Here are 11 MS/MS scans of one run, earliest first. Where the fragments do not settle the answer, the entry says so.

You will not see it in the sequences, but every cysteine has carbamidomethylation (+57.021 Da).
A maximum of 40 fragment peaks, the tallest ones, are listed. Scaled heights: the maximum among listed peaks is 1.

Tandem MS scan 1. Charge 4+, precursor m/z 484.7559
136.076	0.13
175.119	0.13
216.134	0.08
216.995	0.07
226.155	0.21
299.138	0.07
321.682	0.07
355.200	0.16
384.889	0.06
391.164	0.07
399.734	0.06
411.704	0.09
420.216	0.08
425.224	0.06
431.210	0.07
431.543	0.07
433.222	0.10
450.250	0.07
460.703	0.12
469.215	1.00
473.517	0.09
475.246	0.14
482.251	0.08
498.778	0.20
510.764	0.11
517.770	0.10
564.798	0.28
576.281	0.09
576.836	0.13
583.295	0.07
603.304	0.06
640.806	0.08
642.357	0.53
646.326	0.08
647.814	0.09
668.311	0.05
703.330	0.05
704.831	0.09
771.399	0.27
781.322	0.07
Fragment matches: nothing assigned
Top candidate: unidentified
Observed mass: 1934.994 Da

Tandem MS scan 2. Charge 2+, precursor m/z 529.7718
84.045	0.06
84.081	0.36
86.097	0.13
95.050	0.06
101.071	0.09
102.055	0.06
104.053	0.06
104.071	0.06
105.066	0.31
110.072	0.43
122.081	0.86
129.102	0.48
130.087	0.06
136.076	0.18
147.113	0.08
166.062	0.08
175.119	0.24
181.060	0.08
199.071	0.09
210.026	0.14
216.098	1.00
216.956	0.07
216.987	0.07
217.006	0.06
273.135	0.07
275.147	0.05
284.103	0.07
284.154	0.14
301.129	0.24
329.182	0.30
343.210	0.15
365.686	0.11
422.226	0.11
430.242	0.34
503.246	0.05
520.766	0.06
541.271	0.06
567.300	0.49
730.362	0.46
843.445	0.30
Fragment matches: 175.119 (y1 +R), 343.210 (y3 +PA), 430.242 (y4 +S), 567.300 (y5 +H), 284.154 (y5^2), 730.362 (y6 +Y), 365.686 (y6^2), 843.445 (y7 +L), 422.226 (y7^2), 216.098 (b2 +SQ), 329.182 (b3 +L), 275.147 (y5-H2O^2), 199.071 (b2-NH3), 520.766 (precursor-H2O^2), 273.135 (int YH-CO), 301.129 (int YH), 84.045 (Imm-Q-NH3), 86.097 (Imm-L/I), 101.071 (Imm-Q), 110.072 (Imm-H), 136.076 (Imm-Y)
Top candidate: SQLYHSPAR
Estimated probability: 99%
Elemental formula: C46H71N15O14
Protein's organism: Homo sapiens
Observed mass: 1057.529 Da

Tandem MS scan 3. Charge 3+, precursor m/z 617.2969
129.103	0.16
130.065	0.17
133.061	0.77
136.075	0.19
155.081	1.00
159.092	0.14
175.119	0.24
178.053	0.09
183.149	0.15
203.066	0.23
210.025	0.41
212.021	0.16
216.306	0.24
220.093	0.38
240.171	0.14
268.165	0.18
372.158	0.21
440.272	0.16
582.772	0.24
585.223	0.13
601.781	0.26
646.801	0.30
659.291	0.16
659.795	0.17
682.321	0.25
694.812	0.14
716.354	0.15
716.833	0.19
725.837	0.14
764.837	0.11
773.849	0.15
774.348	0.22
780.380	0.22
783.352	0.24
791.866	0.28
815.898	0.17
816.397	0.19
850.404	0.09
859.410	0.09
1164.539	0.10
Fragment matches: 133.061 (y1 +N), 220.093 (y2 +S), 791.866 (y15^2), 155.081 (b2 +GP), 268.165 (b3 +L), 716.354 (b14^2), 780.380 (b15^2 +Q), 815.898 (b16^2 +A), 859.410 (b17^2 +S), 203.066 (y2-NH3), 783.352 (y15-NH3^2), 850.404 (b17-H2O^2), 240.171 (a3), 816.397 (b16^2 13C)
Top candidate: GPLPLSSQHRGDADQASN
Estimated probability: 90%
Elemental formula: C75H120N26O29
Protein's organism: Homo sapiens
Observed mass: 1848.869 Da

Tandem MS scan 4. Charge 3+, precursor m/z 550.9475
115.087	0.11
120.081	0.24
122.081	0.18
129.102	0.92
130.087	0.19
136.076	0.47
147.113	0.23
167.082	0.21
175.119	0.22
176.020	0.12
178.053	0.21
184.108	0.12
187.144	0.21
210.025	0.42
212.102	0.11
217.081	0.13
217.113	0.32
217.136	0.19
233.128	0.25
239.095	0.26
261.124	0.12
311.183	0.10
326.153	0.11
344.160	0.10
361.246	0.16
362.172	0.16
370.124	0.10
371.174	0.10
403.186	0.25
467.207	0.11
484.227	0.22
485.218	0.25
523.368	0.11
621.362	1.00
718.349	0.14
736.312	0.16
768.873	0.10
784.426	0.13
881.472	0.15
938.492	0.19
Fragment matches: 147.113 (y1 +K), 361.246 (y3 +TL), 621.362 (y5 +PY), 311.183 (y5^2), 784.426 (y6 +Y), 881.472 (y7 +P), 938.492 (y8 +G), 129.102 (y1-H2O), 130.087 (y1-NH3), 371.174 (b3-NH3), 484.227 (b4-H2O), 485.218 (b4-NH3), 344.160 (int PYT-H2O), 362.172 (int PYT), 136.076 (Imm-Y)
Top candidate: QMKNPNGPYPYTLK
Estimated probability: 90%
Elemental formula: C75H115N19O21S
Protein's organism: Homo sapiens
Observed mass: 1649.821 Da

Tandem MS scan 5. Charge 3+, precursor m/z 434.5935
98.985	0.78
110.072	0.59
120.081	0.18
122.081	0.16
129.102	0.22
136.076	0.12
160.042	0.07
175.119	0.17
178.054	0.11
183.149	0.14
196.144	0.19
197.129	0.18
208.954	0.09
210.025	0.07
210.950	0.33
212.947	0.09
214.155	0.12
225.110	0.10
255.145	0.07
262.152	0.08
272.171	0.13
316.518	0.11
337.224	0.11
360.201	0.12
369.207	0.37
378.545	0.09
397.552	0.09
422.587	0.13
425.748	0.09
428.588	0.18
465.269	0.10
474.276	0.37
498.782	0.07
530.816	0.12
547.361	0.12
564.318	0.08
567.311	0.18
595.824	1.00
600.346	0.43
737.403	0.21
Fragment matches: 175.119 (y1 +R), 272.171 (y2 +P), 600.346 (y5 +SQI), 737.403 (y6 +H), 369.207 (y6^2), 425.748 (y7^2 +L), 474.276 (y8^2 +P), 316.518 (y8^3), 530.816 (y9^2 +L), 255.145 (y2-NH3), 360.201 (y6-H2O^2), 465.269 (y8-H2O^2), 337.224 (b3-H2O), 547.361 (b5-H2O), 214.155 (a2), 428.588 (precursor-H2O^3), 110.072 (Imm-H)
Top candidate: QILPLHSQIPR
Estimated probability: 99%
Elemental formula: C59H100N18O15
Protein's organism: Homo sapiens
Observed mass: 1300.759 Da

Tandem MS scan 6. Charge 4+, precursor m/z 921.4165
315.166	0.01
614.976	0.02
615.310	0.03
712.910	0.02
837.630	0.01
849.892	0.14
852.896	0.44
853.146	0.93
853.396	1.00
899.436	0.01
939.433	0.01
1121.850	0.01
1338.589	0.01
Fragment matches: 853.396 (b15^2)
Top candidate: RTEEQQGLDEGFDSLTDQSTGETDPDDVSGVQPK as its M+2 isotope
Estimated probability: 45%
Not ruled out: anything else (confidence 55%)
Observed mass: 3681.637 Da (M+2 peak)

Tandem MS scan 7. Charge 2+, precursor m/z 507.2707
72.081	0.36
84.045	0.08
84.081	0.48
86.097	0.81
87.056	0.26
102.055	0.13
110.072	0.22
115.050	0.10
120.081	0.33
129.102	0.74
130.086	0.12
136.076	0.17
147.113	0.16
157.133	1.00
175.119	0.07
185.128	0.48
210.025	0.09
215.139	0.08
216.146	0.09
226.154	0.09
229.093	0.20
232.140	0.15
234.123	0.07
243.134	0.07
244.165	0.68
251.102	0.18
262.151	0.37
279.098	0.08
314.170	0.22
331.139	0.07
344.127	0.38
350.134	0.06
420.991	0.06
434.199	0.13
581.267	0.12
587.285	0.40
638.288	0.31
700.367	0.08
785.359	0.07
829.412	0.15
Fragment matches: 147.113 (y1 +K), 244.165 (y2 +P), 587.285 (y5 +PMD), 700.367 (y6 +L), 829.412 (y7 +E), 185.128 (b2 +AI), 314.170 (b3 +E), 129.102 (y1-H2O), 130.086 (y1-NH3), 226.154 (y2-H2O), 157.133 (a2), 215.139 (int IE-CO), 243.134 (int IE), 344.127 (int PMD), 84.045 (Imm-E-H2O), 84.081 (Imm-K-NH3), 86.097 (Imm-L/I), 102.055 (Imm-E)
Top candidate: AIELPMDPK
Estimated probability: 99%
Elemental formula: C45H76N10O14S
Protein's organism: Homo sapiens
Observed mass: 1012.527 Da

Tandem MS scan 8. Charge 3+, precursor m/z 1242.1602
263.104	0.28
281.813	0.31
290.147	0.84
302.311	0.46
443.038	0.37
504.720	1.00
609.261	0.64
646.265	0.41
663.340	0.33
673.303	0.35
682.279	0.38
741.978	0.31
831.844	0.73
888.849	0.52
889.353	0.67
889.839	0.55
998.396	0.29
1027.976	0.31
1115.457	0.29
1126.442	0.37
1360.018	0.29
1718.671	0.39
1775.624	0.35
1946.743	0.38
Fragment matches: 290.147 (y2 +DR), 609.261 (y5 +GFD), 1115.457 (y10), 1946.743 (y17), 504.720 (b9^2), 888.849 (b17^2), 889.353 (b17^2 13C)
Top candidate: MRRGGDGYDGGYGGFDDYGGYNNYGYGNDGFDDR as its M+2 isotope
Estimated probability: 60%
Not ruled out: anything else (confidence 40%)
Observed mass: 3723.459 Da (M+2 peak)

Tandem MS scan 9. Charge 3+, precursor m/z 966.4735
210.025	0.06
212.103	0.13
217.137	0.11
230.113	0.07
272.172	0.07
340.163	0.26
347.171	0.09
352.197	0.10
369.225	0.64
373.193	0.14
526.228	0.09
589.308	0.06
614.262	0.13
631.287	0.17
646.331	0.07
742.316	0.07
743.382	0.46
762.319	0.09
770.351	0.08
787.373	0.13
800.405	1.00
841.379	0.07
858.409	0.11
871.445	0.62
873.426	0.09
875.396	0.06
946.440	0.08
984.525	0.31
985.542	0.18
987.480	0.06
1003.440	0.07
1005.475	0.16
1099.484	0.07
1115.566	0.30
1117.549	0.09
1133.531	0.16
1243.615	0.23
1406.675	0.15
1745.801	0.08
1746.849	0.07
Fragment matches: 272.172 (y2 +PR), 369.225 (y3 +P), 589.308 (y5 +GY), 646.331 (y6 +G), 743.382 (y7 +P), 800.405 (y8 +G), 871.445 (y9 +A), 984.525 (y10 +L), 1115.566 (y11 +M), 1243.615 (y12 +Q), 1406.675 (y13 +Y), 373.193 (b3 +MLQ), 787.373 (b7), 858.409 (b8 +A), 1005.475 (b9 +F), 1133.531 (b10 +Q), 352.197 (y3-NH3), 770.351 (b7-NH3), 841.379 (b8-NH3), 987.480 (b9-H2O), 217.137 (a2), 212.103 (int GPG), 230.113 (int QT), 347.171 (int AFQ)
Top candidate: MLQTQNAAFQP(ox)NQYQMLAGPGGYPPR as its M+3 isotope
Estimated probability: 90%
Elemental formula: C127H192N36O38S2
Protein's organism: Homo sapiens
Observed mass: 2896.399 Da (M+3 peak)

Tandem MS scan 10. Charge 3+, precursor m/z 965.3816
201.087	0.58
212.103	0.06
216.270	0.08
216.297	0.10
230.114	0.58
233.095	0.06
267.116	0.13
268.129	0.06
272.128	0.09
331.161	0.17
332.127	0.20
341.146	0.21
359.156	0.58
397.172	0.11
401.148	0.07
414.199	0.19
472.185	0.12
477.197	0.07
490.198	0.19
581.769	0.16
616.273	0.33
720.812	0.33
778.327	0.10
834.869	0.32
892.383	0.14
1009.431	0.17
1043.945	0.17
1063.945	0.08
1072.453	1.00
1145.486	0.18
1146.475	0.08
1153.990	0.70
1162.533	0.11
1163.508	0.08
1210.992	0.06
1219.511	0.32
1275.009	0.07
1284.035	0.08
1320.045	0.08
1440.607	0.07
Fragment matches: 616.273 (y4), 1162.533 (y8), 581.769 (y8^2), 1440.607 (y10 +YD), 720.812 (y10^2), 778.327 (y11^2 +D), 834.869 (y12^2 +L), 892.383 (y13^2 +D), 1009.431 (y15^2 +SF), 230.114 (b3 +SAA), 359.156 (b4 +E), 490.198 (b5 +M), 1043.945 (y16-H3PO4^2), 1072.453 (y17-H3PO4^2), 1153.990 (y18-H3PO4^2), 1219.511 (y19-H3PO4^2), 1284.035 (y20-H3PO4^2), 212.103 (b3-H2O), 341.146 (b4-H2O), 472.185 (b5-H2O), 331.161 (a4), 201.087 (int AE), 332.127 (int AEM)
Top candidate: SAAEMYGS(ph)SFDLDYDFQRDYYDR
Estimated probability: 95%
Elemental formula: C124H169N30O47PS
Protein's organism: Homo sapiens
Observed mass: 2893.123 Da

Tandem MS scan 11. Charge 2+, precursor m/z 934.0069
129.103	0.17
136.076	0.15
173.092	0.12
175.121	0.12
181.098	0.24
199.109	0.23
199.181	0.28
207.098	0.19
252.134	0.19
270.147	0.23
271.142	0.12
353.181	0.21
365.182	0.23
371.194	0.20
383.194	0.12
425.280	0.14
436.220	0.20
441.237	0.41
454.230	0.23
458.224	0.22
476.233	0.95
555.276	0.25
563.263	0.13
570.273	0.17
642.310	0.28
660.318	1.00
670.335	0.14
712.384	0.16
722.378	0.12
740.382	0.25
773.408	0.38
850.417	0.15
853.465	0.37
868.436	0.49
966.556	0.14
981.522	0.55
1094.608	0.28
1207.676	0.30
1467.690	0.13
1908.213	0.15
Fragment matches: 207.098 (y2 +TS), 476.233 (y5 +PTA), 563.263 (y6 +S), 660.318 (y7 +P), 773.408 (y8 +L), 425.280 (b4), 853.465 (b8), 966.556 (b9 +L), 1094.608 (b10 +Q), 1207.676 (b11 +L), 458.224 (y5-H2O), 642.310 (y7-H2O), 199.181 (a2), 173.092 (int TA), 181.098 (int PT-H2O), 199.109 (int PT), 252.134 (int PTA-H2O), 270.147 (int PTA), 371.194 (int PTAT), 383.194 (int PSPT), 441.237 (int PTLE), 454.230 (int PSPTA), 555.276 (int PSPTAT), 570.273 (int PTLEE)
Top candidate: IIPTLEEGLQLPSPTATS
Estimated probability: 90%
Elemental formula: C83H139N19O29
Protein's organism: Homo sapiens
Observed mass: 1865.999 Da

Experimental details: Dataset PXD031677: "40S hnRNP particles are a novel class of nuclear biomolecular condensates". The sample is from Homo sapiens. The study purifies native 40S hnRNP particles from human cells and defines their protein composition by label-free quantitative mass spectrometry. It also analyses the hnRNP C-3xFLAG interactome by immunoprecipitation with and without RNase A treatment. The digestion used trypsin.